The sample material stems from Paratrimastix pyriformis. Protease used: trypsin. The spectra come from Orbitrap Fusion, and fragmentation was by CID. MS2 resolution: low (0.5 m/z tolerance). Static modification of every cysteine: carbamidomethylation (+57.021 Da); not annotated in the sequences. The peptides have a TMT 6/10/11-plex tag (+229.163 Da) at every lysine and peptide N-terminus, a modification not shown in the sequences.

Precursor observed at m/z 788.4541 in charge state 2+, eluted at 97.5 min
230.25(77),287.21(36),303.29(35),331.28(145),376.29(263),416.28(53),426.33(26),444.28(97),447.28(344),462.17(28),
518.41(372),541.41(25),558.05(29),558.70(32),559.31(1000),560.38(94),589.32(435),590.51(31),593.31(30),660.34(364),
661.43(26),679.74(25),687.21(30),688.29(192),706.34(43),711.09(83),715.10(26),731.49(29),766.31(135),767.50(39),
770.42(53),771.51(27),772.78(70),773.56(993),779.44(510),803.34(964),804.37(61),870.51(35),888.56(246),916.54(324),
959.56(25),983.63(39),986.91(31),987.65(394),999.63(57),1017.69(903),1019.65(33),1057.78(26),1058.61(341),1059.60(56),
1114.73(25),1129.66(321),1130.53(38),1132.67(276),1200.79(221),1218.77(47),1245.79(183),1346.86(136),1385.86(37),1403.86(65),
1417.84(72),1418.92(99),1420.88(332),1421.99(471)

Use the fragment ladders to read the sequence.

At charge 2+, a precursor m/z of 788.4541 gives a neutral mass of 1574.894 Da.

y ions in order from the C-terminus, measured from water plus a proton (19.018):
y1 376.29: +357.27 = K(+229.16)
y2 447.28: +70.99 = A
y3 518.41: +71.13 = A
y4 589.32: +70.91 = A
y5 660.34: +71.02 = A
y6 773.56: +113.22 = L/I
y7 888.56: +115.00 = D
y8 1017.69: +129.13 = E
y9 1132.67: +114.98 = D
y10 1245.79: +113.12 = L/I
MH+ - last y ion: 330.11 = T with the terminal +229.16

Series: b; read from: N-terminus; start: a proton (1.007):
b1 331.28: +330.27 = T with the terminal +229.16
b2 444.28: +113.00 = L/I
b3 559.31: +115.03 = D
b4 688.29: +128.98 = E
b5 803.34: +115.05 = D
b6 916.54: +113.20 = L/I
b7 987.65: +71.11 = A
b8 1058.61: +70.96 = A
b9 1129.66: +71.05 = A
b10 1200.79: +71.13 = A
Remainder from the last b ion to MH+ minus water: 357.10 = K(+229.16)

The match is TLDEDLAAAAK (calculated mass 1574.892 Da). Note that the steps do not separate L from I.

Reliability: 99%
Annotation:
- 559.31: b3
- 773.56: y6
- 803.34: b5
- 1017.69: y8
- 779.44: prec-H2O++
- 589.32: y4
- 987.65: b7
- 518.41: y3
- 660.34: y5
- 447.28: y2
- 1058.61: b8
- 916.54: b6
- 1129.66: b9
- 1132.67: y9
- 376.29: y1
- 888.56: y7
- 1200.79: b10
- 688.29: b4
- 1245.79: y10
- 331.28: b1
- 444.28: b2
- 560.38: b3 iso1
- 804.37: b5 iso1
- 999.63: y8-H2O
- 1059.60: b8 iso1
- 416.28: a2
- 1130.53: b9 iso1
- 870.51: y7-H2O
- 303.29: a1
- 590.51: y4 iso1
- 426.33: b2-H2O
- 661.43: y5 iso1
- 1114.73: y9-H2O
- 541.41: b3-H2O
- 959.56: a7